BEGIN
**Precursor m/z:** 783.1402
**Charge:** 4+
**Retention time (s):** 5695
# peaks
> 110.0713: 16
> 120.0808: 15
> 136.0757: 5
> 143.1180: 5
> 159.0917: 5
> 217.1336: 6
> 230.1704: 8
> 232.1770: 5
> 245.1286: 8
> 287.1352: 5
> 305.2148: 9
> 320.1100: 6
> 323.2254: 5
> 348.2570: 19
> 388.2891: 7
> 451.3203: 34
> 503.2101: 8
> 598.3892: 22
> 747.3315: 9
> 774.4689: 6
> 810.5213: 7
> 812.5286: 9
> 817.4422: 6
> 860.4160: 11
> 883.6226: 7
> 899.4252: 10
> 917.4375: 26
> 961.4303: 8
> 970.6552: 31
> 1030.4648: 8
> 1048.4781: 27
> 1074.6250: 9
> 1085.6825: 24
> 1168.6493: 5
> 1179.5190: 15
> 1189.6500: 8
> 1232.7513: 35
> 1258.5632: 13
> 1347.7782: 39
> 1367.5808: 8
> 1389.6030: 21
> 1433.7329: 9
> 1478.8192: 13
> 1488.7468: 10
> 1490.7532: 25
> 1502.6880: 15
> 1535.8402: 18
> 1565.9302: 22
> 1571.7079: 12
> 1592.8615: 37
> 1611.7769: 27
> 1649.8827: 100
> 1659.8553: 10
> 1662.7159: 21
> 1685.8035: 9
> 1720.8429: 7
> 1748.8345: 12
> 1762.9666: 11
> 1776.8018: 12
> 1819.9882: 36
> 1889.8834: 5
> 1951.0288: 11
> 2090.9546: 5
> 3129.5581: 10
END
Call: TGQTDPFLGMMMGLGGGMDFDSK[TMTpro]K[TMTpro] (confidence 99%)
Modified residues: a TMTpro tag on K23 and a TMTpro tag on K24 | Formula: C123[13C]14H219N29[15N]4O41S4 | Monoisotopic mass: 3128.5300 Da | Error: +0.5 ppm | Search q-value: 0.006 | Protein's organism: Rattus norvegicus | Neutral mass: 3128.532 Da | Residues the ladder does not order: T1-Q3, T4-D5, P6-F7
Peaks accounted for: 120.0808 = imm F, 217.1336 = int(PF-CO), 245.1286 = int(PF), 287.1352 = b3, 305.2148 = tag ion, 320.1100 = int(GMM), 451.3203 = y1, 503.2101 = b5, 747.3315 = b7, 860.4160 = b8, 883.6226 = y2, 899.4252 = b9-H2O, 917.4375 = b9, 970.6552 = y3, 1030.4648 = b10-H2O, 1048.4781 = b10, 1085.6825 = y4, 1179.5190 = b11, 1232.7513 = y5, 1347.7782 = y6, 1367.5808 = b13, 1478.8192 = y7, 1535.8402 = y8, 1592.8615 = y9, 1649.8827 = y10, 1762.9666 = y11, 1819.9882 = y12, 1951.0288 = y13, 3129.5581 = p

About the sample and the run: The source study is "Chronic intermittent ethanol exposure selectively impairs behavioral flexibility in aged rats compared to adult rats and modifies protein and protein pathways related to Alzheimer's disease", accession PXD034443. Species of origin: Rattus norvegicus. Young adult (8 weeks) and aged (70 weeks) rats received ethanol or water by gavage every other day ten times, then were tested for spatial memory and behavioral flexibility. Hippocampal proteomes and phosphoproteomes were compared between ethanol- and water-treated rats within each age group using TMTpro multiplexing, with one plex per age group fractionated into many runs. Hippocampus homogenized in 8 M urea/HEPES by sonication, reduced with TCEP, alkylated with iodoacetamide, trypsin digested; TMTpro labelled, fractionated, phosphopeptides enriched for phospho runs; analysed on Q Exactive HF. Recorded for this sample: material: hippocampus; time: aged (70 weeks old at start); tmt mix: ethanol gavage and water gavage rats; fraction: 9. Digest: trypsin. Spectra from Q Exactive HF.